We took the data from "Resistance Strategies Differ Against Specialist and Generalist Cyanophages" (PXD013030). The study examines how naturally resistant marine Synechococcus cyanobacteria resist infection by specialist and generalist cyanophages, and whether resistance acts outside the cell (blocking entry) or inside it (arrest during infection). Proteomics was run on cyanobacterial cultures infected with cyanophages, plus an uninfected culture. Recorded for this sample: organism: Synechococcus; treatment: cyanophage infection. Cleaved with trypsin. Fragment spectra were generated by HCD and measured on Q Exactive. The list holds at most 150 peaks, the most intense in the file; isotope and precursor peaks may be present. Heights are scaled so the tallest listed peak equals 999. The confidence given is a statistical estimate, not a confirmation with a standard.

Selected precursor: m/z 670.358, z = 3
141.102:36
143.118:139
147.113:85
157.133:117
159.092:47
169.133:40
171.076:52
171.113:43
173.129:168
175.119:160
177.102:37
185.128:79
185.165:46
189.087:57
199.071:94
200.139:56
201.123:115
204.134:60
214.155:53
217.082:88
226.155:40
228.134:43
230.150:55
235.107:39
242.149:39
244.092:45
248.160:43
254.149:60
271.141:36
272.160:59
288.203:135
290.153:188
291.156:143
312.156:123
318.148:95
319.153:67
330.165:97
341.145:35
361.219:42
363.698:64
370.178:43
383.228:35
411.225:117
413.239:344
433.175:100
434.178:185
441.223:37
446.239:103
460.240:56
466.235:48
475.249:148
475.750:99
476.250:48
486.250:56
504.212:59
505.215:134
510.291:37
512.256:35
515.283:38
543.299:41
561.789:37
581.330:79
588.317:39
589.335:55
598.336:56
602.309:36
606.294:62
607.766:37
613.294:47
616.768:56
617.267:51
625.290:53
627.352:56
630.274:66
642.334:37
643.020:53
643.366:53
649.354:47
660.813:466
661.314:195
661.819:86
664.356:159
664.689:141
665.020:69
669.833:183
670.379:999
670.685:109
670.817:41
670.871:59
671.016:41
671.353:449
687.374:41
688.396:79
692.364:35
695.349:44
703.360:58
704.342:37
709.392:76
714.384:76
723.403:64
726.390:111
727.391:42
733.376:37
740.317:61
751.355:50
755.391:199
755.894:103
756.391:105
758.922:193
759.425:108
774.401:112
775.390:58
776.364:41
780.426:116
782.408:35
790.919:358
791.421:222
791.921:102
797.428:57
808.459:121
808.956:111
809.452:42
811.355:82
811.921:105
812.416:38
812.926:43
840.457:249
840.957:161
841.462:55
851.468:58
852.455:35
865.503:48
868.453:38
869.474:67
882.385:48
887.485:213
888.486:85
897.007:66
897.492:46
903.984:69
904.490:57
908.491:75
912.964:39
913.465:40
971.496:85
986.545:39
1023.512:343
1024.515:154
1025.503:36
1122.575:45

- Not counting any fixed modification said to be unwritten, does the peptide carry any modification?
  Yes, the peptide has oxidation on M10.

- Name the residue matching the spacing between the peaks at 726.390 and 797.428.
  The step is 71.038; alanine (A) has residue mass 71.037 and matches it.

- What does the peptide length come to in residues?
  It contains 18 residues.

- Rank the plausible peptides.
  ESLVAARPQM[Oxidation]IAHLDSVR
Reliability: very strong, 99%

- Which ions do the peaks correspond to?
  175.119 is y1, 361.219 is y3, 589.335 is y5, 726.390 is y6, 363.698 is y6++, 797.428 is y7, 755.391 is y13++, 790.919 is y14++, 840.457 is y15++, 897.007 is y16++, 598.336 is y16+++, 217.082 is b2, 330.165 is b3, 642.334 is b12++, 868.453 is b16++, 723.403 is y13-CH4SO++, 758.922 is y14-CH4SO++, 782.408 is y14-NH3++, 808.459 is y15-CH4SO++, 199.071 is b2-H2O, 312.156 is b3-H2O, 411.225 is b4-H2O, 709.392 is b7-H2O, 189.087 is a2, 664.356 is prec-H2O+++, 242.149 is internal-VAA, 664.689 is prec-H2O+++ M+1, 665.020 is prec-H2O+++ M+2, 727.391 is y6 M+1, 755.894 is y13++ M+1, 756.391 is y13++ M+2, 759.425 is y14-CH4SO++ M+1, 791.421 is y14++ M+1, 791.921 is y14++ M+2, 808.956 is y15-CH4SO++ M+1, 809.452 is y15-CH4SO++ M+2, 840.957 is y15++ M+1, 841.462 is y15++ M+2